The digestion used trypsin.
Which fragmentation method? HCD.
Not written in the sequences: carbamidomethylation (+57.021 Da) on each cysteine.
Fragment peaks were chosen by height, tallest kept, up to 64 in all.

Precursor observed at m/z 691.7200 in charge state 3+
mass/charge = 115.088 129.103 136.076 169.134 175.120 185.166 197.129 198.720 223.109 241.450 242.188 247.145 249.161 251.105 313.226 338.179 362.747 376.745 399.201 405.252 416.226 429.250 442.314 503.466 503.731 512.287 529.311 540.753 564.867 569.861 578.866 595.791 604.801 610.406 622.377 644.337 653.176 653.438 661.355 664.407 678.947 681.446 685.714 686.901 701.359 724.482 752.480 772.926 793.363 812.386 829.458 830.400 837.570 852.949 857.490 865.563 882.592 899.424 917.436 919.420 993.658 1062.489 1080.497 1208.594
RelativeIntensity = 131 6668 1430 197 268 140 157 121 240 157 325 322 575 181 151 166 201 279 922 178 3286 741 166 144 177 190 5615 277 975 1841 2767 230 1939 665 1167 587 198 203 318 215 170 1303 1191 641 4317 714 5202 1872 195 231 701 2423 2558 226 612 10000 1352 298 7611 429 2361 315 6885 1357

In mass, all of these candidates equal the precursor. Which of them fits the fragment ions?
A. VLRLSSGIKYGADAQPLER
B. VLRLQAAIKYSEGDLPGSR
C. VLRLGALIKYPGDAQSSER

Chosen: B (VLRLQAAIKYSEGDLPGSR).

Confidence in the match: 0.99
Fragment annotation:
175.120  y1+
416.226  y4+
529.311  y5+
644.337  y6+
701.359  y7+
830.400  y8+
917.436  y9+
1080.497  y10+
540.753  y10++
1208.594  y11+
604.801  y11++
852.949  y16++
610.406  b5+
681.446  b6+
752.480  b7+
376.745  b7++
865.563  b8+
993.658  b9+
578.866  b10++
622.377  b11++
686.901  b12++
772.926  b14++
829.458  b15++
399.201  y4-NH3+
512.287  y5-NH3+
812.386  y8-H2O+
899.424  y9-H2O+
1062.489  y10-H2O+
595.791  y11-H2O++
664.407  b6-NH3+
569.861  b10-H2O++
185.166  a2+
724.482  a7+
837.570  a8+
685.714  parent-H2O+++
223.109  internal YS-CO
242.188  internal IK
251.105  internal YS
313.226  internal AIK
405.252  internal IKY
136.076  immonium Y